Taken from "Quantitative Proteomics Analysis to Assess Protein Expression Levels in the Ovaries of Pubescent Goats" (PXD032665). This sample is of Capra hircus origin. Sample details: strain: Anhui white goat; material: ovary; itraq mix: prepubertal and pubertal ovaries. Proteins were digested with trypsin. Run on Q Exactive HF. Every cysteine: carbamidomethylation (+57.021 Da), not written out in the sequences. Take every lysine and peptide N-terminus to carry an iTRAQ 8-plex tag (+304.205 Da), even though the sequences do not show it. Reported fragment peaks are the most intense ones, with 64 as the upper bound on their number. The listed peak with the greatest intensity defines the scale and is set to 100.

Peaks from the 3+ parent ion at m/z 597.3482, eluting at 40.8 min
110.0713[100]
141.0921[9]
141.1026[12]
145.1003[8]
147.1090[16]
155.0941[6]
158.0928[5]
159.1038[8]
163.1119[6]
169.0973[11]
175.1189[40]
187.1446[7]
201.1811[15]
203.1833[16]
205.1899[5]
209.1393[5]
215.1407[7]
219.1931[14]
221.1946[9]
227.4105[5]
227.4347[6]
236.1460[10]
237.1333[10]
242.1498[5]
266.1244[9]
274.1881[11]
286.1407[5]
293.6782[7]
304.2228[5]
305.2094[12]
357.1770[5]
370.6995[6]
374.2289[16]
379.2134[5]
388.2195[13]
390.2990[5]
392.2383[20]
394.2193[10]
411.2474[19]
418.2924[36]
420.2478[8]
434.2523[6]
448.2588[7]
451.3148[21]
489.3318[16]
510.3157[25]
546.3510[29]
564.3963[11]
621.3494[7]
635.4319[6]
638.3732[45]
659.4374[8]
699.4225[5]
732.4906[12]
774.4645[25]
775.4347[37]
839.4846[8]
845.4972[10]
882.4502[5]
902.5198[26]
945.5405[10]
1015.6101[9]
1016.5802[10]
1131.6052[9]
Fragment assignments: 175.1189 is y1; 274.1881 is y2; 411.2474 is y3; 510.3157 is y4; 638.3732 is y5; 775.4347 is y6; 388.2195 is y6^2; 945.5405 is y8; 1016.5802 is y9; 1131.6052 is y10; 418.2924 is b1; 489.3318 is b2; 546.3510 is b3; 659.4374 is b4; 774.4645 is b5; 845.4972 is b6; 902.5198 is b7; 1015.6101 is b8; 158.0928 is y1-NH3; 394.2193 is y3-NH3; 621.3494 is y5-NH3; 390.2990 is a1; 209.1393 is internal VH-CO; 237.1333 is internal VH; 242.1498 is internal AGL; 266.1244 is internal HQ; 286.1407 is internal GLD; 357.1770 is internal AGLD; 110.0713 is imm(H)
Match: LAGLDAGLHQVHVR (99%)
Formula: C72[13C]7H132N25[15N]O21
Monoisotopic mass: 1789.0266 Da
Mass error: -2.1 ppm
Share of listed intensity explained: 63%
Bond coverage: 13 of 13
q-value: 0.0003
Order taken from the database: none